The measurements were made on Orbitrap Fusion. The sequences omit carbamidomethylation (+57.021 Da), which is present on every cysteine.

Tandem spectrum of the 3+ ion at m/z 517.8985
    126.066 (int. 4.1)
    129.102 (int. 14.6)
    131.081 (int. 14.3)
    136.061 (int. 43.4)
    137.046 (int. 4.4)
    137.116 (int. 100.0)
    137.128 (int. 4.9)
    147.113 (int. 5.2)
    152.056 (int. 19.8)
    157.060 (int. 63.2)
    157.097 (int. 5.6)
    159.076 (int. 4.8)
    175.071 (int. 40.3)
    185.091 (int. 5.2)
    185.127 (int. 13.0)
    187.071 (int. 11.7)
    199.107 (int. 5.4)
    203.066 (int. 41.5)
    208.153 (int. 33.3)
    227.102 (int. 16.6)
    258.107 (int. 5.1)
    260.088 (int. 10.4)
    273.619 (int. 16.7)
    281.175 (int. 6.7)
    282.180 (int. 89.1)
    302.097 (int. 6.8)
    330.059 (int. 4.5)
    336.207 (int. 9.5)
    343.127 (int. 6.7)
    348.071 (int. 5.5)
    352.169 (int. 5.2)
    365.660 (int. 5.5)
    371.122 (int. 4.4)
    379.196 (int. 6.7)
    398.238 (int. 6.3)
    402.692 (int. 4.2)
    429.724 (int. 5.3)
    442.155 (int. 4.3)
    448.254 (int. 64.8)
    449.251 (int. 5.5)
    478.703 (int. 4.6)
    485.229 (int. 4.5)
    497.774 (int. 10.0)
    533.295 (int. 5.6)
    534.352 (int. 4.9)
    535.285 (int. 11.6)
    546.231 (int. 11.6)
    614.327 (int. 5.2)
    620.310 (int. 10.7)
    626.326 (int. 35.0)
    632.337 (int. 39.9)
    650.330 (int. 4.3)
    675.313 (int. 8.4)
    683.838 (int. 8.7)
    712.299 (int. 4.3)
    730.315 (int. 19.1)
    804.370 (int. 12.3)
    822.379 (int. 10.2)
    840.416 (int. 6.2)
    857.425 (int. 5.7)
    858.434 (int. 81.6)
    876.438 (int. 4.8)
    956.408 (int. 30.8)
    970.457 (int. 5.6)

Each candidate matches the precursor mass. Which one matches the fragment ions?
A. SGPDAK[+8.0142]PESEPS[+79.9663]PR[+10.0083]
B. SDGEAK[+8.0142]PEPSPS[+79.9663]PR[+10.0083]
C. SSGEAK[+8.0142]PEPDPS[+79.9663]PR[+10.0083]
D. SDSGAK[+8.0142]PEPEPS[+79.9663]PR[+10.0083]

Choose B, SDGEAK[+8.0142]PEPSPS[+79.9663]PR[+10.0083].

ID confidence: firm
Annotated peaks: {"157.097": "internal PS-28", "159.076": "internal GE-28", "175.071": "a2", "185.091": "internal PS", "185.127": "y1", "187.071": "internal GE", "199.107": "internal PE-28", "203.066": "b2", "208.153": "internal AK[+8.0142]", "227.102": "internal PE", "258.107": "internal GEA", "260.088": "b3", "273.619": "y4^2", "282.180": "y2", "302.097": "internal DGE", "365.660": "y6^2", "371.122": "b4-18", "429.724": "y8-98^2", "442.155": "b5-18", "448.254": "y4-98", "449.251": "y4-98 iso1", "497.774": "y9-98^2", "533.295": "y10-98^2", "535.285": "y5-98", "546.231": "y4", "626.326": "y12-98^2", "632.337": "y6-98", "675.313": "y12^2", "683.838": "y13-98^2", "712.299": "y6-18", "730.315": "y6", "822.379": "b8", "858.434": "y8-98", "956.408": "y8"}